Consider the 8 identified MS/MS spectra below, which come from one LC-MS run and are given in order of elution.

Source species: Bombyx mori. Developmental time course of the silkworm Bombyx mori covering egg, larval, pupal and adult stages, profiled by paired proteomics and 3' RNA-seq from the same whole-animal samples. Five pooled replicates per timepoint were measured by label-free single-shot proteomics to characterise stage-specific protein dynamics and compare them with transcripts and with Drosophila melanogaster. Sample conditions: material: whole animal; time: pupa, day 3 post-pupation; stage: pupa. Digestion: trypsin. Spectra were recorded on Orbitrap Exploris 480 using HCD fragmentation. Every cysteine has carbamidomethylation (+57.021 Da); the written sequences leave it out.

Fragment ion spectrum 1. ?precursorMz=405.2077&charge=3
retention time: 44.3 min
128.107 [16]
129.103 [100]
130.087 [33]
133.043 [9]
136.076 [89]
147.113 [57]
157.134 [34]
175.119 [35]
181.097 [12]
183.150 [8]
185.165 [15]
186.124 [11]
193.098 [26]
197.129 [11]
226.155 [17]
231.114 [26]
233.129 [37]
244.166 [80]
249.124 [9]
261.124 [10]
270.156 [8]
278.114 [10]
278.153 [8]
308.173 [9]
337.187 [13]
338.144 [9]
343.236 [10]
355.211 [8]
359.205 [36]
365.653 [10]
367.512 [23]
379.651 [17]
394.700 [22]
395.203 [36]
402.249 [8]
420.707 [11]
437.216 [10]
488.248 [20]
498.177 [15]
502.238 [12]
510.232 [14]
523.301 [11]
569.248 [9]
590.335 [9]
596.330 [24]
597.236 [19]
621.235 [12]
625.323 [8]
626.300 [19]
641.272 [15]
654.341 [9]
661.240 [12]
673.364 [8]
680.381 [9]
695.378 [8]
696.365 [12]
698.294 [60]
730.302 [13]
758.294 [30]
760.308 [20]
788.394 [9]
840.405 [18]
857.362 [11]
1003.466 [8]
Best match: LPYCEAHVPK, high
Calculated monoisotopic mass: 1212.5961 Da | Stretches of unproven order: C4-H7
Ions assigned: 147.113 -> y1; 244.166 -> y2; 343.236 -> y3; 840.405 -> y7; 420.707 -> y7²⁺; 1003.466 -> y8; 502.238 -> y8²⁺; 367.512 -> y9³⁺; 129.103 -> y1-H2O; 130.087 -> y1-NH3; 226.155 -> y2-H2O; 183.150 -> a2; 308.173 -> int(AHV); 338.144 -> int(EAH); 437.216 -> int(EAHV); 498.177 -> int(CEAH); 621.235 -> int(PYCEA); 758.294 -> int(PYCEAH); 133.043 -> imm C(cam); 136.076 -> imm Y

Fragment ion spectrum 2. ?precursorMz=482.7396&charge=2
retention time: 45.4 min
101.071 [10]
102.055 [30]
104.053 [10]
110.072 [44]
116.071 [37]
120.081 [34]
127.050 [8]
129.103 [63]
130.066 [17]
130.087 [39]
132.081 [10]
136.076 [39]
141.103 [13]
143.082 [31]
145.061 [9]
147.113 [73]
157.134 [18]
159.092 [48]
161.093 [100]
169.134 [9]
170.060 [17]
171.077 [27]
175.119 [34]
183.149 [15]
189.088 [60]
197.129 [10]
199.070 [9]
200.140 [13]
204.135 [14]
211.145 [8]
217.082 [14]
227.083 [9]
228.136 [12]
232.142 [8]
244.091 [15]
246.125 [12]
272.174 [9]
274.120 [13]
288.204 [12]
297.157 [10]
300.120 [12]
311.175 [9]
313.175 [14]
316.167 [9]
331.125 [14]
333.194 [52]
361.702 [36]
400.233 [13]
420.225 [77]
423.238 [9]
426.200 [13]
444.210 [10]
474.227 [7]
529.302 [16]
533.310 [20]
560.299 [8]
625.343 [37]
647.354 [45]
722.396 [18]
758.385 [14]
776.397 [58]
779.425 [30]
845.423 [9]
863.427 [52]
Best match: TSENISWK, high
Calculated monoisotopic mass: 963.4662 Da | Organism: Bombyx mori | Stretches of unproven order: none
Ions assigned: 147.113 -> y1; 333.194 -> y2; 420.225 -> y3; 533.310 -> y4; 647.354 -> y5; 776.397 -> y6; 863.427 -> y7; 189.088 -> b2; 129.103 -> y1-H2O; 130.087 -> y1-NH3; 316.167 -> y2-NH3; 758.385 -> y6-H2O; 845.423 -> y7-H2O; 171.077 -> b2-H2O; 300.120 -> b3-H2O; 161.093 -> a2; 474.227 -> precursor-NH3²⁺; 199.070 -> int(SE-H2O); 200.140 -> int(NI-CO); 217.082 -> int(SE); 228.136 -> int(NI); 244.091 -> int(EN); 246.125 -> int(SW-CO); 274.120 -> int(SW); 331.125 -> int(SEN); 444.210 -> int(SENI); 102.055 -> imm E; 159.092 -> imm W

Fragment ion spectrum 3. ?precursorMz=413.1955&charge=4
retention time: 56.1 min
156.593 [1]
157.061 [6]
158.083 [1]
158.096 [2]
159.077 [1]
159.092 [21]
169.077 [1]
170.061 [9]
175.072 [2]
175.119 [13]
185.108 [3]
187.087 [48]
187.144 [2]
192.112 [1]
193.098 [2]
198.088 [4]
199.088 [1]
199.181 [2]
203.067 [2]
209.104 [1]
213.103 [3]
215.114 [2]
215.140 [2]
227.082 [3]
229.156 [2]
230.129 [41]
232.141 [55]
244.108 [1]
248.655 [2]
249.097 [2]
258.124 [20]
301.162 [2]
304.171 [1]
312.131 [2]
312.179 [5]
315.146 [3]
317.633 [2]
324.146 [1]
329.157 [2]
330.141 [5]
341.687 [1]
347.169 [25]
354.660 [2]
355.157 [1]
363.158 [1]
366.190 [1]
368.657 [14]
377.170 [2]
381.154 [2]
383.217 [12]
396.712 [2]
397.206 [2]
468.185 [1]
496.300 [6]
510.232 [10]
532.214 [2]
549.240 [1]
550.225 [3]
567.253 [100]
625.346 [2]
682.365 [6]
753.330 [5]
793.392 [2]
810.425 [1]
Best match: SDQHWWQGEIAHR, high
Calculated monoisotopic mass: 1648.7495 Da | Organism: Bombyx mori | Stretches of unproven order: S1-D2, Q3-H4
Ions assigned: 175.119 -> y1; 312.179 -> y2; 156.593 -> y2²⁺; 383.217 -> y3; 192.112 -> y3²⁺; 496.300 -> y4; 248.655 -> y4²⁺; 625.346 -> y5; 682.365 -> y6; 341.687 -> y6²⁺; 810.425 -> y7; 203.067 -> b2; 468.185 -> b4; 366.190 -> y3-NH3; 304.171 -> y5-H2O²⁺; 793.392 -> y7-NH3; 396.712 -> y7-H2O²⁺; 397.206 -> y7-NH3²⁺; 175.072 -> a2; 159.092 -> imm W

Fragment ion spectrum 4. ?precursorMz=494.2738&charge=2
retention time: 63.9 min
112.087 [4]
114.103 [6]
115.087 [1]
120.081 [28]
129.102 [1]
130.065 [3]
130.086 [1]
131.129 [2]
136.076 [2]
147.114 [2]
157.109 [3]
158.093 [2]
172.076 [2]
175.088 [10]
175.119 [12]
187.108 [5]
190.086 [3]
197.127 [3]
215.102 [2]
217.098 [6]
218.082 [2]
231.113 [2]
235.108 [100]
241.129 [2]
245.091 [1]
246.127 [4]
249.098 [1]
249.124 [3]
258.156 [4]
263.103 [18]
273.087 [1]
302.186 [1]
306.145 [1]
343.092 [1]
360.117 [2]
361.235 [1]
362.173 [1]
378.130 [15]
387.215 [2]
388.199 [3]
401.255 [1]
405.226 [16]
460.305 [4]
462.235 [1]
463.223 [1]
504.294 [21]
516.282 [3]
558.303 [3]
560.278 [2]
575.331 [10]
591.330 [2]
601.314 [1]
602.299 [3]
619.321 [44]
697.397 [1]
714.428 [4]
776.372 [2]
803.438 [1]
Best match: CIQNLLAR, fairly high
Calculated monoisotopic mass: 986.5331 Da | Stretches of unproven order: C1-I2, Q3-A7
Ions assigned: 175.119 -> y1; 714.428 -> y6; 157.109 -> y1-H2O; 158.093 -> y1-NH3; 697.397 -> y6-NH3; 246.127 -> a2; 112.087 -> imm R-NH3

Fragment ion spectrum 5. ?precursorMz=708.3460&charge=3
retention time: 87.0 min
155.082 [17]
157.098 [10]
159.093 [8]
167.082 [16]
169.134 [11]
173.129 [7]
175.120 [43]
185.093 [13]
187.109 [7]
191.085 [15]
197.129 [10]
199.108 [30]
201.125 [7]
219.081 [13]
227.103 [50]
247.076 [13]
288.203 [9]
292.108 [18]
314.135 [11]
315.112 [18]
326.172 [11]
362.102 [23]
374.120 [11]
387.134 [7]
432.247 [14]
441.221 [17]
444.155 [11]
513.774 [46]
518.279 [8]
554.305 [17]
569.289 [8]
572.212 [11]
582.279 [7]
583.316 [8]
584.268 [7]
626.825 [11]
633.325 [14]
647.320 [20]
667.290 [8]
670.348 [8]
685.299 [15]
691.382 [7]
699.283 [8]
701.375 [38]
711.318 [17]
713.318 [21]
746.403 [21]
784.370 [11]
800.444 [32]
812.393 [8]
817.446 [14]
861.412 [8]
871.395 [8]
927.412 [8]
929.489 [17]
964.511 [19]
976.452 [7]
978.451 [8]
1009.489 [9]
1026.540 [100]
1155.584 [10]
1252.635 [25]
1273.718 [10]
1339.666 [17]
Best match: GPCEQLVSPEPEVFLHER, high
Calculated monoisotopic mass: 2122.0153 Da | Organism: Bombyx mori | Stretches of unproven order: G1-P2, H16-E17
Ions assigned: 175.120 -> y1; 441.221 -> y3; 554.305 -> y4; 701.375 -> y5; 800.444 -> y6; 929.489 -> y7; 1026.540 -> y8; 513.774 -> y8²⁺; 1155.584 -> y9; 1252.635 -> y10; 626.825 -> y10²⁺; 1339.666 -> y11; 155.082 -> b2; 315.112 -> b3; 444.155 -> b4; 572.212 -> b5; 685.299 -> b6; 784.370 -> b7; 871.395 -> b8; 569.289 -> y9-H2O²⁺; 667.290 -> b6-H2O; 157.098 -> int(SP-CO); 167.082 -> int(SP-H2O); 185.093 -> int(SP); 187.109 -> int(VS); 199.108 -> int(PE-CO); 227.103 -> int(PE); 314.135 -> int(SPE); 326.172 -> int(PEV); 387.134 -> int(PCE)
Further peaks fit a co-eluting peptide: M(+15.99)ANFNEKPVIFALSNPTSK, 3+, precursor 708.70. Ions: 219.081 -> b2; 432.247 -> y4; 633.325 -> y6; 746.403 -> y7; 817.446 -> y8; 964.511 -> y9; 1273.718 -> y12

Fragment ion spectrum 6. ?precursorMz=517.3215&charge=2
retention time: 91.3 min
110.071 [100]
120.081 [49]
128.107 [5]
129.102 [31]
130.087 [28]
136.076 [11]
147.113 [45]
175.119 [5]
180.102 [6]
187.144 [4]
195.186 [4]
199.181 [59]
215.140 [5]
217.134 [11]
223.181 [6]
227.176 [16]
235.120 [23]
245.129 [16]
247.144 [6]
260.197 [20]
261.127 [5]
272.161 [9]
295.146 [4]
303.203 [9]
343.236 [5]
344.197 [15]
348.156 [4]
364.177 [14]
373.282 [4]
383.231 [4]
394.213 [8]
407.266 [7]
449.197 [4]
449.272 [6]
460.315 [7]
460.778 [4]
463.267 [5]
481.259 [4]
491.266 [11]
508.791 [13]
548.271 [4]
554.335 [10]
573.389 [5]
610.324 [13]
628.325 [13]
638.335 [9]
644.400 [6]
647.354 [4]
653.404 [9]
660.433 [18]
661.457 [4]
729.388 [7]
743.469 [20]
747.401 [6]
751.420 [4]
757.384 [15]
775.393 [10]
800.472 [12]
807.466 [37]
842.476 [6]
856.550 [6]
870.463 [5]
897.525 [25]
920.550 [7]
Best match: LLM(+15.99)SLSLLK, high
Calculated monoisotopic mass: 1032.6253 Da | Stretches of unproven order: S4-L5
Ions assigned: 147.113 -> y1; 260.197 -> y2; 373.282 -> y3; 460.315 -> y4; 660.433 -> y6; 807.466 -> y7; 920.550 -> y8; 460.778 -> y8²⁺; 227.176 -> b2; 129.102 -> y1-H2O; 130.087 -> y1-NH3; 743.469 -> y7-CH4SO; 856.550 -> y8-CH4SO; 199.181 -> a2

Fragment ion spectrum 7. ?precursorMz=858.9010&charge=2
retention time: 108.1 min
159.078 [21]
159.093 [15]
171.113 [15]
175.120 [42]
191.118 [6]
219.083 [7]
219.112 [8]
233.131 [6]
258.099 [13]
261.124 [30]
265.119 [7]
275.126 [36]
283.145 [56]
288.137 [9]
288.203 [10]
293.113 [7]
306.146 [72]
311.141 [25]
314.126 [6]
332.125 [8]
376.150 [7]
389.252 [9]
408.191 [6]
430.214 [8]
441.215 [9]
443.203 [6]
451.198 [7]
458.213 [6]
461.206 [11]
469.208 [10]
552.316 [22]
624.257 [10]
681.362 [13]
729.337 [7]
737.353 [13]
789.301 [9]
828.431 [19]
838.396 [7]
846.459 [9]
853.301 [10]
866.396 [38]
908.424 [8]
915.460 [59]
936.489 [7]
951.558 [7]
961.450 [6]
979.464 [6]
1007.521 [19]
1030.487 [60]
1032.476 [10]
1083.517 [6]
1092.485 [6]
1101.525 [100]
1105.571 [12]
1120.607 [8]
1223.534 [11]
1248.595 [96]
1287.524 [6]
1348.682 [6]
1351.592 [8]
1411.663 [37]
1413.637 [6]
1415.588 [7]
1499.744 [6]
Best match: SAFYFADSFEYTIR, high
Calculated monoisotopic mass: 1715.7831 Da | Organism: Bombyx mori | Stretches of unproven order: S1-A2
Ions assigned: 175.120 -> y1; 288.203 -> y2; 389.252 -> y3; 552.316 -> y4; 681.362 -> y5; 828.431 -> y6; 915.460 -> y7; 1030.487 -> y8; 1101.525 -> y9; 1248.595 -> y10; 1411.663 -> y11; 159.078 -> b2; 306.146 -> b3; 469.208 -> b4; 1083.517 -> y9-H2O; 288.137 -> b3-H2O; 451.198 -> b4-H2O; 441.215 -> a4; 191.118 -> int(AF-CO); 219.112 -> int(AF); 265.119 -> int(YT); 283.145 -> int(FY-CO); 293.113 -> int(EY); 311.141 -> int(FY)

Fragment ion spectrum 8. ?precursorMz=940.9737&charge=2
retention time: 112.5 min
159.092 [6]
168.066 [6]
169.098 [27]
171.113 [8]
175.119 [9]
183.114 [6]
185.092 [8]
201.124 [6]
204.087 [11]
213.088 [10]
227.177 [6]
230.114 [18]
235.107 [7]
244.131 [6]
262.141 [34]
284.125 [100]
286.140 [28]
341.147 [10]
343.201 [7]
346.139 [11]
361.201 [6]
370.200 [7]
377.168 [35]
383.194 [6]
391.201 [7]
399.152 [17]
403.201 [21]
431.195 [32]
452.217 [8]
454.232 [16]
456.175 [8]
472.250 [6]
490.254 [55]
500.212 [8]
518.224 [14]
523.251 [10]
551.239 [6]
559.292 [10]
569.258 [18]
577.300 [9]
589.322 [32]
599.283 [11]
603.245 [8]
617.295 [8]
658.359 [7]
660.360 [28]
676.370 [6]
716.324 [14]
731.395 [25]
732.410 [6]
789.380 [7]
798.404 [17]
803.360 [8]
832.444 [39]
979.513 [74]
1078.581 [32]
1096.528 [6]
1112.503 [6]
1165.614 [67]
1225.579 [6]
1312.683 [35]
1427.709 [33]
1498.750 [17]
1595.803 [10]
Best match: IGDPADFSVFTAAVIDDK, fairly high
Calculated monoisotopic mass: 1879.9204 Da | Organism: Bombyx mori | Stretches of unproven order: I1-G2, D17-K18
Ions assigned: 262.141 -> y2; 377.168 -> y3; 490.254 -> y4; 589.322 -> y5; 660.360 -> y6; 731.395 -> y7; 832.444 -> y8; 979.513 -> y9; 1078.581 -> y10; 1165.614 -> y11; 1312.683 -> y12; 1427.709 -> y13; 1498.750 -> y14; 1595.803 -> y15; 798.404 -> y15²⁺; 171.113 -> b2; 286.140 -> b3; 383.194 -> b4; 454.232 -> b5; 569.258 -> b6; 716.324 -> b7; 803.360 -> b8; 244.131 -> y2-H2O; 169.098 -> int(PA); 185.092 -> int(DP-CO); 213.088 -> int(DP); 235.107 -> int(FS); 284.125 -> int(DPA); 341.147 -> int(GDPA); 343.201 -> int(TAAV); 391.201 -> int(FTAA); 399.152 -> int(DPAD); 431.195 -> int(PADF); 518.224 -> int(PADFS); 617.295 -> int(PADFSV)